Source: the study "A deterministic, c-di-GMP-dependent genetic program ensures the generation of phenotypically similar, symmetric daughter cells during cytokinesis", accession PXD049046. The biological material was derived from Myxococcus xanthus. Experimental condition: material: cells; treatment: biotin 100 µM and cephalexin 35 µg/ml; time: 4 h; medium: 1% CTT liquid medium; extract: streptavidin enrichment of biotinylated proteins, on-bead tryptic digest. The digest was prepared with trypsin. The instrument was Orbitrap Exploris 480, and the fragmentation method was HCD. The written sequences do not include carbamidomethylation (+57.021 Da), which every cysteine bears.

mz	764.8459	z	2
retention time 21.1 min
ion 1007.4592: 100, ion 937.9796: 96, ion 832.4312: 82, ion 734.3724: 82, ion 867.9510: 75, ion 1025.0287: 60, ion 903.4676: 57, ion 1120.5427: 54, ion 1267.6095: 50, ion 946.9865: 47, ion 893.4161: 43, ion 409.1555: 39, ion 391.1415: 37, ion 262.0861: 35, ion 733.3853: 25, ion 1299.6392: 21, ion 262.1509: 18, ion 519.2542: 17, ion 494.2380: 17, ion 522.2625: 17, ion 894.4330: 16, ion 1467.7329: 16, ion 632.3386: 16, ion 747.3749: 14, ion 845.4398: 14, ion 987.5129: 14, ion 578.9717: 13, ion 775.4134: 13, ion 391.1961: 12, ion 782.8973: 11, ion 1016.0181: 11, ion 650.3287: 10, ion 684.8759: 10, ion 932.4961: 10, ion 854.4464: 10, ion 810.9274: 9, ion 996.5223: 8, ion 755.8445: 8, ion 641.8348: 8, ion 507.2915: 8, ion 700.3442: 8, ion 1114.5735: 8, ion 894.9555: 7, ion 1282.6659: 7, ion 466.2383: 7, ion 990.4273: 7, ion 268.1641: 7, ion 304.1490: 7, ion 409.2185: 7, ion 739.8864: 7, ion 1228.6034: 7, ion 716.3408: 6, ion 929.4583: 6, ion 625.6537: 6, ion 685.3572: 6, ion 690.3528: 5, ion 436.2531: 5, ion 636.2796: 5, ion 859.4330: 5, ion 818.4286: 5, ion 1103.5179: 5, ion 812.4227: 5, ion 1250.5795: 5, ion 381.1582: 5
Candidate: CTFLNCTLQESR, very high, 99%
Theoretical neutral mass: 1527.6810 Da | Precursor mass error: -2.5 ppm | Matched intensity: 35% | Backbone bonds with an ion: 9 of 11 | Protein match: Pentapeptide repeat-containing protein (BHS09_18190, A0AAE6KT12) | Organism: Myxococcus xanthus | Neutral mass: 1527.677 Da
Fragment matches:
ion 1007.4592: 100 = y_8, ion 937.9796: 96 = n/a, ion 832.4312: 82 = n/a, ion 734.3724: 82 = n/a, ion 867.9510: 75 = n/a, ion 1025.0287: 60 = n/a, ion 903.4676: 57 = n/a, ion 1120.5427: 54 = y_9, ion 1267.6095: 50 = y_10, ion 946.9865: 47 = n/a, ion 893.4161: 43 = y_7, ion 409.1555: 39 = b_3, ion 391.1415: 37 = b_3-H2O, ion 262.0861: 35 = b_2, ion 733.3853: 25 = y_6, ion 1299.6392: 21 = n/a, ion 262.1509: 18 = y_2, ion 519.2542: 17 = y_4, ion 494.2380: 17 = n/a, ion 522.2625: 17 = n/a, ion 894.4330: 16 = n/a, ion 1467.7329: 16 = n/a, ion 632.3386: 16 = y_5, ion 747.3749: 14 = n/a, ion 845.4398: 14 = n/a, ion 987.5129: 14 = n/a, ion 578.9717: 13 = n/a, ion 775.4134: 13 = n/a, ion 391.1961: 12 = y_3, ion 782.8973: 11 = n/a, ion 1016.0181: 11 = n/a, ion 650.3287: 10 = n/a, ion 684.8759: 10 = n/a, ion 932.4961: 10 = n/a, ion 854.4464: 10 = n/a, ion 810.9274: 9 = n/a, ion 996.5223: 8 = n/a, ion 755.8445: 8 = p-H2O++, ion 641.8348: 8 = n/a, ion 507.2915: 8 = n/a, ion 700.3442: 8 = n/a, ion 1114.5735: 8 = n/a, ion 894.9555: 7 = n/a, ion 1282.6659: 7 = n/a, ion 466.2383: 7 = n/a, ion 990.4273: 7 = y_8-NH3, ion 268.1641: 7 = n/a, ion 304.1490: 7 = n/a, ion 409.2185: 7 = n/a, ion 739.8864: 7 = n/a, ion 1228.6034: 7 = n/a, ion 716.3408: 6 = n/a, ion 929.4583: 6 = n/a, ion 625.6537: 6 = n/a, ion 685.3572: 6 = n/a, ion 690.3528: 5 = n/a, ion 436.2531: 5 = n/a, ion 636.2796: 5 = b_5, ion 859.4330: 5 = n/a, ion 818.4286: 5 = n/a, ion 1103.5179: 5 = y_9-NH3, ion 812.4227: 5 = n/a, ion 1250.5795: 5 = y_10-NH3, ion 381.1582: 5 = a_3